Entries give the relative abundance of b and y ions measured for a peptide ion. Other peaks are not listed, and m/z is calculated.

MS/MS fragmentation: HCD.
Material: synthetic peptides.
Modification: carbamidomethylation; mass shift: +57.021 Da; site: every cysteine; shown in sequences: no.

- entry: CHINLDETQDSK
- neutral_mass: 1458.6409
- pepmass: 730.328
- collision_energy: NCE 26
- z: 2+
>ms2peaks
• 147.1128	14 [y1]
• 234.1448	29 [y2]
• 298.0968	100 [b2]
• 349.1718	9 [y3]
• 411.1809	54 [b3]
• 477.2303	3 [y4]
• 525.2238	12 [b4]
• 578.2780	12 [y5]
• 613.7590	2 [b10(2+)]
• 650.3124	29 [y11(2+)]
• 707.3206	18 [y6]
• 753.3348	11 [b6]
• 822.3476	27 [y7]
• 882.3774	8 [b7]
• 935.4316	22 [y8]
• 983.4251	6 [b8]
• 1049.4746	71 [y9]
• 1111.4836	3 [b9]
• 1162.5586	61 [y10]
• 1226.5106	20 [b10]
• 1313.5426	3 [b11]

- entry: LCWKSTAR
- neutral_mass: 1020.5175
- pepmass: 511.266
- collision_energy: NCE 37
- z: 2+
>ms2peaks
• 175.1190	67 [y1]
• 246.1561	6 [y2]
• 274.1220	33 [b2]
• 281.6690	2 [y5(2+)]
• 347.2037	10 [y3]
• 374.7086	6 [y6(2+)]
• 434.2358	72 [y4]
• 454.7240	36 [y7(2+)]
• 562.3307	82 [y5]
• 748.4100	100 [y6]
• 908.4407	20 [y7]

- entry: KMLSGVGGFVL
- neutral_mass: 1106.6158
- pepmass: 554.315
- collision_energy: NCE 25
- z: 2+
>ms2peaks
• 132.1019	36 [y1]
• 231.1703	19 [y2]
• 365.6995	3 [b8(2+)]
• 373.2268	3 [b3]
• 439.2336	11 [b9(2+)]
• 488.7679	10 [b10(2+)]
• 616.3487	10 [b6]
• 673.3702	3 [b7]
• 730.3916	13 [b8]
• 735.4036	3 [y8]
• 877.4600	100 [b9]
• 976.5284	54 [b10]

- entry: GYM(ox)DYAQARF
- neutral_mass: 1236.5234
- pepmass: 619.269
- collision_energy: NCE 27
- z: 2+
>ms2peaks
• 166.0863	8 [y1]
• 221.0921	23 [b2]
• 322.1874	14 [y2]
• 368.1275	19 [b3]
• 393.2245	30 [y3]
• 483.1544	17 [b4]
• 509.2266	29 [y8(2+)]
• 521.2831	41 [y4]
• 536.7295	2 [b9(2+)]
• 590.7582	6 [y9(2+)]
• 592.3202	85 [y5]
• 646.2177	7 [b5]
• 717.2549	3 [b6]
• 755.3835	52 [y6]
• 845.3134	1 [b7]
• 870.4105	100 [y7]
• 1017.4459	34 [y8]